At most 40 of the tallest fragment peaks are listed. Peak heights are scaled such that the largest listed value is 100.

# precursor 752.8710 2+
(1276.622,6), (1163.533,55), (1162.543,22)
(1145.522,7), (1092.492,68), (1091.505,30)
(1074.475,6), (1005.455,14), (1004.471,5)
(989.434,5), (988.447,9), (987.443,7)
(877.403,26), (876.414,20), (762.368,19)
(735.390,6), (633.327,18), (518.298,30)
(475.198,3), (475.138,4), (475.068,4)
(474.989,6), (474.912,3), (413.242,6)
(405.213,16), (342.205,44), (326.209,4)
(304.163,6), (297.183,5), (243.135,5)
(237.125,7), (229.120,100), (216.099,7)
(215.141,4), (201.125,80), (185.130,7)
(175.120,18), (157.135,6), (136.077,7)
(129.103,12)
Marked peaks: y1 175.120, y2 304.163, y3 405.213, y4 518.298, y5 633.327, y6 762.368, y7 877.403, y8 1005.455, y9 1092.492, y10 1163.533, y11 1276.622, b2 229.120, b3 342.205, b4 413.242, b9 987.443, y9-18 1074.475, y10-18 1145.522, a2 201.125, internal LA-28 157.135, internal LA 185.130, internal LT 215.141, internal SQ 216.099
Candidate sequences: {"DLLASQN[+0.9840]EDLTER": "strong, 85%", "DLLASQ[+0.9840]NEDLTER": "very weak, 10%", "DLLASQNEDLTER via the M+1 peak": "very weak, 5%"}
Mods: deamidation on N7 | Formula: C61H101N17O27 | Calculated mass: 1503.7053 Da | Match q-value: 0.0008 | Organism: Homo sapiens | Neutral mass: 1503.727 Da

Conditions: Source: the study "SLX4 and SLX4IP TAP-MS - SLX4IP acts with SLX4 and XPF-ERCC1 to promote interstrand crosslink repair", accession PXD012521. The sample was sourced from Homo sapiens. Recorded for this sample: strain: HEK293T; material: cells; genotype: stable expression of C-terminal SFB-tagged SLX4IP; treatment: mitomycin C; dose: 100 ng/ml; time: 24 h; extract: tandem affinity purification (streptavidin and S-protein beads). Protein cleavage by trypsin. Spectra were recorded on Q Exactive using HCD fragmentation.